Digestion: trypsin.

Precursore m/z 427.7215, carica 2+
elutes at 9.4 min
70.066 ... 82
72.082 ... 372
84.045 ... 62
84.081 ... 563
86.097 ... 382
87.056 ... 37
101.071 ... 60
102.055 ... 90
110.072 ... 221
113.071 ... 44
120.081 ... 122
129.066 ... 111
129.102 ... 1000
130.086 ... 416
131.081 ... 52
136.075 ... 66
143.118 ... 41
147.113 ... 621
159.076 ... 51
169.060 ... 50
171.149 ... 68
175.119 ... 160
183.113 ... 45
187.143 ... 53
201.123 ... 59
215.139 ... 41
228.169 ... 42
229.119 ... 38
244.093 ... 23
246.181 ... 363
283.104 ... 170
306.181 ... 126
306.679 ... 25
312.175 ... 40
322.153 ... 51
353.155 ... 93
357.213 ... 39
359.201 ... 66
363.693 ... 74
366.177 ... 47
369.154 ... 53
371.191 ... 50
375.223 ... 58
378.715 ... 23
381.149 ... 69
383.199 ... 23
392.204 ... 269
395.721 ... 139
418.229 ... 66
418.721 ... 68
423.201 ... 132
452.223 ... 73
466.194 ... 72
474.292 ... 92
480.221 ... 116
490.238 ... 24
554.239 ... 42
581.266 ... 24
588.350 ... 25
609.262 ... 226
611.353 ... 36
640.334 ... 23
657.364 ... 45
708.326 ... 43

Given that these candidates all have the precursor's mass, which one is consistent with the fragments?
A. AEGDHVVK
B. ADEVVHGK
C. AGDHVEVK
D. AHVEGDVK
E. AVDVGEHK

It's C: AGDHVEVK. b and y ions that find a matching peak: 5 for A, 3 for B, 14 for C, 6 for D and 3 for E.

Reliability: 0.99
Identified fragments:
y1 147.113
y2 246.181
y3 375.223
y4 474.292
y5 611.353
y5^2+ 306.181
y6^2+ 363.693
y7^2+ 392.204
b2 129.066
b3 244.093
b4 381.149
b5 480.221
b6 609.262
b7 708.326
y1-H2O 129.102
y1-NH3 130.086
y2-H2O 228.169
y3-H2O 357.213
y7-H2O^2+ 383.199
a2 101.071
a4 353.155
a5 452.223
a6 581.266
precursor-H2O^2+ 418.721
VE-CO internal 201.123
VE internal 229.119
HVE internal 366.177
imm V 72.082
imm E-H2O 84.045
imm K-NH3 84.081
imm E 102.055
imm H 110.072